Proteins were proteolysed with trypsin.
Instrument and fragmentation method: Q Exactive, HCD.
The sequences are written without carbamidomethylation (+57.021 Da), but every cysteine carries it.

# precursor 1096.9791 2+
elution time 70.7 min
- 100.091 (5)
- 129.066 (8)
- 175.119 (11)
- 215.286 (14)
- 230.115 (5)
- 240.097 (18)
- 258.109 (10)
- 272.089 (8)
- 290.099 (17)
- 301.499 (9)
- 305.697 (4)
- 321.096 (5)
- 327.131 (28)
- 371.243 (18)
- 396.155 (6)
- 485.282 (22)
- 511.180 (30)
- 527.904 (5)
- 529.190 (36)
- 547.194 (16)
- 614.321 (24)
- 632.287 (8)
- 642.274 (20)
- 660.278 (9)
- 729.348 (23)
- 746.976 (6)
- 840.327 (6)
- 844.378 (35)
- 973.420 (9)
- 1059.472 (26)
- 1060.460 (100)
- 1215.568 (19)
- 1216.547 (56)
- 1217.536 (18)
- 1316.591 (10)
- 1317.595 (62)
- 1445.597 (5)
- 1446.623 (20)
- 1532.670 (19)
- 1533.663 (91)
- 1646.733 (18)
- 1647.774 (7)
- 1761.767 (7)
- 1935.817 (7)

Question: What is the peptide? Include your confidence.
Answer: EQSSDISETGVSEN(+0.98)DENPVR
Estimated probability: 0.99

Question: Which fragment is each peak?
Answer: y1 175.12 | y3 371.24 | y4 485.28 | y5 614.32 | y6 729.35 | y7 844.38 | y8 973.42 | y9 1060.46 | y11 1216.55 | y12 1317.60 | y13 1446.62 | y14 1533.66 | y15 1646.73 | y16 1761.77 | y18 1935.82 | b2 258.11 | b5 547.19 | b6 660.28 | b2-H2O 240.10 | b3-H2O 327.13 | b5-H2O 529.19 | b6-H2O 642.27 | a2 230.12 | a6 632.29 | SSD-H2O internal 272.09 | SSD internal 290.10

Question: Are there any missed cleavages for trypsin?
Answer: None were missed.